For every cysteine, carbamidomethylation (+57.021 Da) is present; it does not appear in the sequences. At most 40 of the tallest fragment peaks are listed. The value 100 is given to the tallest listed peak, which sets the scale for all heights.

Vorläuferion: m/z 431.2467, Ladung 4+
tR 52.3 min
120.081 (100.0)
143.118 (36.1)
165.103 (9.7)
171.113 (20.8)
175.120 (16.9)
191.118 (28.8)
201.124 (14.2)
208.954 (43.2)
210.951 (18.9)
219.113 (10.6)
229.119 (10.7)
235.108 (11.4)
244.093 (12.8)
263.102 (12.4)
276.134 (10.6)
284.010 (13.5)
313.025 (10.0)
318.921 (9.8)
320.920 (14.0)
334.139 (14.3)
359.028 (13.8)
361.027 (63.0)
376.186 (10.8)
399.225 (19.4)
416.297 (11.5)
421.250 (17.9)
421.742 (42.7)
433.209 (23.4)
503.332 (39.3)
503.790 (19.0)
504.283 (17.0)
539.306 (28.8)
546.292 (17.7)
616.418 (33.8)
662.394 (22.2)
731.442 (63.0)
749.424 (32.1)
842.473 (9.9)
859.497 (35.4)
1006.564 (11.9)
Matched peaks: imm(F) (120.08), a2 (143.12), b2 (171.11), y1 (175.12), int. AF-CO (191.12), int. IS (201.12), int. AF (219.11), int. ID (229.12), int. DF-CO (235.11), int. QD (244.09), int. DF (263.10), int. FQ (276.13), int. IDF (376.19), b4 (399.23), y3 (416.30), y7-H2O++ (421.25), y7-NH3++ (421.74), int. DFVA (433.21), y4 (503.33), y8++ (503.79), y9++ (539.31), b5 (546.29), y5 (616.42), y6 (731.44), y7-NH3 (842.47), y7 (859.50), y8 (1006.56)
Proposed sequence: AVIDFVAFQDISIKR
Confidence: 99%
Elemental formula: C80H128N20O22; Explained intensity: 70%; Protein match: Tumor necrosis factor receptor superfamily member 6B (TNFRSF6B, O95407); Residues: 214-228

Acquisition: The sample was prepared from Homo sapiens. Digestion: trypsin. Fragmentation technique: HCD.